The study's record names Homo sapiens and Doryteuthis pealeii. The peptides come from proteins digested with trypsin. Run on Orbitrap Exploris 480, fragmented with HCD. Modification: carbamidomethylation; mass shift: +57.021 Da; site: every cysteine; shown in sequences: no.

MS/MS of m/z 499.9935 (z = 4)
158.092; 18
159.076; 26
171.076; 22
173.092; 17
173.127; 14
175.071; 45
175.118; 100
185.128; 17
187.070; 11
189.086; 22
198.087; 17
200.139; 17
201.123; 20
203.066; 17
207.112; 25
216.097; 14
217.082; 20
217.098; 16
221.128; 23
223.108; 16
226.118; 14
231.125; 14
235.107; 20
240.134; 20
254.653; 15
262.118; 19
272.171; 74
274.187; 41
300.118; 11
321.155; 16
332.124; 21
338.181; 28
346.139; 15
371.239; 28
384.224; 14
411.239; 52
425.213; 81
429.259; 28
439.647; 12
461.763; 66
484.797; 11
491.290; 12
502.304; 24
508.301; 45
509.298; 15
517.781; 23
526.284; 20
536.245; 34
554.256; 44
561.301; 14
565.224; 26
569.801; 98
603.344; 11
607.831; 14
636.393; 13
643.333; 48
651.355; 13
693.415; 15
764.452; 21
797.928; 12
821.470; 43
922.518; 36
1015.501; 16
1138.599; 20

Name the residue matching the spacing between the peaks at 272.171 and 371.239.
Difference 99.068, in line with valine (V) (residue mass 99.068).

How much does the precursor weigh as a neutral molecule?
The neutral mass is 1995.945 Da, from (m/z − 1.00728) × 4.

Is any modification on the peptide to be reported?
No.

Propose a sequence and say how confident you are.
DSFNTFFSETGAGKHVPR (0.99)

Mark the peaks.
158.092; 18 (y1-NH3)
159.076; 26 (TG internal)
171.076; 22 (?)
173.092; 17 (?)
173.127; 14 (?)
175.071; 45 (a2)
175.118; 100 (y1)
185.128; 17 (?)
187.070; 11 (?)
189.086; 22 (SE-CO internal)
198.087; 17 (NT-H2O internal)
200.139; 17 (?)
201.123; 20 (?)
203.066; 17 (b2)
207.112; 25 (SF-CO internal)
216.097; 14 (NT internal)
217.082; 20 (SE internal)
217.098; 16 (SF-H2O internal)
221.128; 23 (?)
223.108; 16 (?)
226.118; 14 (?)
231.125; 14 (?)
235.107; 20 (SF internal)
240.134; 20 (?)
254.653; 15 (y4^2)
262.118; 19 (FN internal)
272.171; 74 (y2)
274.187; 41 (?)
300.118; 11 (?)
321.155; 16 (?)
332.124; 21 (b3-H2O)
338.181; 28 (?)
346.139; 15 (?)
371.239; 28 (y3)
384.224; 14 (?)
411.239; 52 (y8^2)
425.213; 81 (?)
429.259; 28 (?)
439.647; 12 (?)
461.763; 66 (y9^2)
484.797; 11 (?)
491.290; 12 (?)
502.304; 24 (?)
508.301; 45 (y4)
509.298; 15 (?)
517.781; 23 (?)
526.284; 20 (y10^2)
536.245; 34 (?)
554.256; 44 (?)
561.301; 14 (?)
565.224; 26 (b5)
569.801; 98 (y11^2)
603.344; 11 (?)
607.831; 14 (?)
636.393; 13 (y5)
643.333; 48 (y12^2)
651.355; 13 (?)
693.415; 15 (y6)
764.452; 21 (y7)
797.928; 12 (?)
821.470; 43 (y8)
922.518; 36 (y9)
1015.501; 16 (?)
1138.599; 20 (y11)

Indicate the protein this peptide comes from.
Tubulin alpha-1A chain (TUBA1A, Q71U36, Homo sapiens), residues 47 to 64; it is shared, with other genes numbering 4.

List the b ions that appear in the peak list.
b2 and b5.

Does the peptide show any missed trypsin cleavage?
n = 1; after K14.